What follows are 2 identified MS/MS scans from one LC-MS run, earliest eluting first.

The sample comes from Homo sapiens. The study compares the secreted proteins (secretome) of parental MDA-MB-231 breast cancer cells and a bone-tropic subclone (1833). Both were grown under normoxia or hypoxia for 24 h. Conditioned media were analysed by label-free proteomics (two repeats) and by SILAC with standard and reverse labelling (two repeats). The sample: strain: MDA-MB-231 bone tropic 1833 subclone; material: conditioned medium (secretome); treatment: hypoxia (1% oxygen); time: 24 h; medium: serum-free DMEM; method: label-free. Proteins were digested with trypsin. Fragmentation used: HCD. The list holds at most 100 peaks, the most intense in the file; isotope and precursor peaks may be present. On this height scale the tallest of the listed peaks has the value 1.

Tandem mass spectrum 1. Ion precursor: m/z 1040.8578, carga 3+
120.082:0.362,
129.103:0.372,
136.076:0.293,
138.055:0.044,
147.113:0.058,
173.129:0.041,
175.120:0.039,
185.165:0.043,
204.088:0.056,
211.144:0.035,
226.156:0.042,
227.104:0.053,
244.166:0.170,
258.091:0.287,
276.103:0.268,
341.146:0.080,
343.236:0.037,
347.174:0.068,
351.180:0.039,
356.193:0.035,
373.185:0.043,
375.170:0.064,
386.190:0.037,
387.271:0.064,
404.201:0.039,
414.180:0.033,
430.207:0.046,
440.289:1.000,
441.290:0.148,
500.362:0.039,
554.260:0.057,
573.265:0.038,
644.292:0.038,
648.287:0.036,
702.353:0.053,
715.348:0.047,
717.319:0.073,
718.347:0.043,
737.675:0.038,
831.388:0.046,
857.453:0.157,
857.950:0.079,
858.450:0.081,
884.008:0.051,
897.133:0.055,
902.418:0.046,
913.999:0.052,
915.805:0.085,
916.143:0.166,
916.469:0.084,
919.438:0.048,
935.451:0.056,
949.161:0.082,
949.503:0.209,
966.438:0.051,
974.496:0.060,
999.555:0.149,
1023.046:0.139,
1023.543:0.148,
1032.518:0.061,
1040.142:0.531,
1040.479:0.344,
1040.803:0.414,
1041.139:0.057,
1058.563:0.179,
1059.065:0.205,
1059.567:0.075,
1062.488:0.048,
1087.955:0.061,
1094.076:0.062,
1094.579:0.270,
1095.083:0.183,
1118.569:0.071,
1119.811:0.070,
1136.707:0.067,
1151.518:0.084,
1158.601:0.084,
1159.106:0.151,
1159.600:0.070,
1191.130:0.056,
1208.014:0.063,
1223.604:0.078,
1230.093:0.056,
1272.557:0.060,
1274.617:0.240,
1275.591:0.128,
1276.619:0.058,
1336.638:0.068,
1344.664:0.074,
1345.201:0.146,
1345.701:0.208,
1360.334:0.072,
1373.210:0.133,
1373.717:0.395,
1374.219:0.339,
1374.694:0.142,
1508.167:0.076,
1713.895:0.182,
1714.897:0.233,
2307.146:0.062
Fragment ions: 147.113 [y1 +K] | 343.236 [y3 +PV] | 440.289 [y4 +P] | 999.555 [y9] | 1373.717 [y12 +MDK] | 1713.895 [y16] | 857.453 [y16++] | 913.999 [y17++ +L] | 949.503 [y18++ +A] | 1023.046 [y19++ +F] | 1058.563 [y20++ +A] | 1094.076 [y21++ +A] | 1158.601 [y22++ +E] | 1373.210 [y26++] | 276.103 [b3 +GSM] | 375.170 [b4 +V] | 129.103 [y1-H2O] | 258.091 [b3-H2O] | 414.180 [b5-H2O] | 1275.591 [b13-H2O] | 1223.604 [b24-H2O++] | 1274.617 [b25-NH3++] | 347.174 [a4] | 211.144 [int(LP)] | 226.156 [int(KP)] | 373.185 [int(PFQ)] | 430.207 [int(GPFQ)] | 573.265 [int(PFQEA)] | 120.082 [immonium F] | 441.290 [y4 13C] | 857.950 [y16++ 13C] | 858.450 [y16++ 13C2] | 1023.543 [y19++ 13C] | 1059.065 [y20++ 13C] | 1059.567 [y20++ 13C2] | 1094.579 [y21++ 13C] | 1095.083 [y21++ 13C2] | 1159.106 [y22++ 13C] | 1159.600 [y22++ 13C2] | 1714.897 [y16 13C]
Putative peptide: GSMVGPFQEAAFALPVSGMDKPVFTDPPVK with an M+1 precursor (confidence 85%)
Molecular formula: C143H219N33O41S2; Calculated monoisotopic mass: 3118.5508 Da; Cleavages seen: 14 of 29; Source protein: Peptidyl-prolyl cis-trans isomerase NIMA-interacting 4 (PIN4, Q9Y237)

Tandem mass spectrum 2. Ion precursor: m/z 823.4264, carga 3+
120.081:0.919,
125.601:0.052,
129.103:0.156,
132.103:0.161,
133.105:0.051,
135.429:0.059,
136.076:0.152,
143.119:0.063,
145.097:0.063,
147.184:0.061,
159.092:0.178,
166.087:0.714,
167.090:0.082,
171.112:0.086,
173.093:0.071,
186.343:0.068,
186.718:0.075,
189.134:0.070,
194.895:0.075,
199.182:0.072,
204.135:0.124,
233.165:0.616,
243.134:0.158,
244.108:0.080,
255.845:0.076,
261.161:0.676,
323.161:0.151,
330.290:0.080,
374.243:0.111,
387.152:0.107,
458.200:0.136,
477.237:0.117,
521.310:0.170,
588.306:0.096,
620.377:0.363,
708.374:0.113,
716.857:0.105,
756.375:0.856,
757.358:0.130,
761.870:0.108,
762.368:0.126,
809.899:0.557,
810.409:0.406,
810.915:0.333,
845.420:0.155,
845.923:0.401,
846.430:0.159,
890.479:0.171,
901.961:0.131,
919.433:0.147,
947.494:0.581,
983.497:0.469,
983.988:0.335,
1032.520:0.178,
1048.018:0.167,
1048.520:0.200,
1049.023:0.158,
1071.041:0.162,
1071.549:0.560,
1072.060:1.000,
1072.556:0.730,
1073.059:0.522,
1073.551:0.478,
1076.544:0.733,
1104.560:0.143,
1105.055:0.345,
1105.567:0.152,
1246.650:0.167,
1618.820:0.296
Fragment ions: 756.375 [y6] | 919.433 [y7 +Y] | 1032.520 [y8 +L] | 1618.820 [y13] | 809.899 [y13++] | 845.420 [y14++ +A] | 901.961 [y15++ +I] | 983.497 [y16++ +Y] | 1048.018 [y17++ +E] | 1104.560 [y18++ +L] | 261.161 [b2 +FL] | 374.243 [b3 +L] | 233.165 [a2] | 477.237 [int(EYIA)] | 120.081 [immonium F] | 136.076 [immonium Y] | 1048.520 [y17++ 13C] | 1049.023 [y17++ 13C2] | 1105.055 [y18++ 13C]
Putative peptide: FLLEYIAPMTEKLYPGYYTR (confidence 90%)
Molecular formula: C119H174N24O31S; Calculated monoisotopic mass: 2467.2498 Da; Cleavages seen: 9 of 19; Source protein: Procollagen-lysine,2-oxoglutarate 5-dioxygenase 1 (PLOD1, Q02809)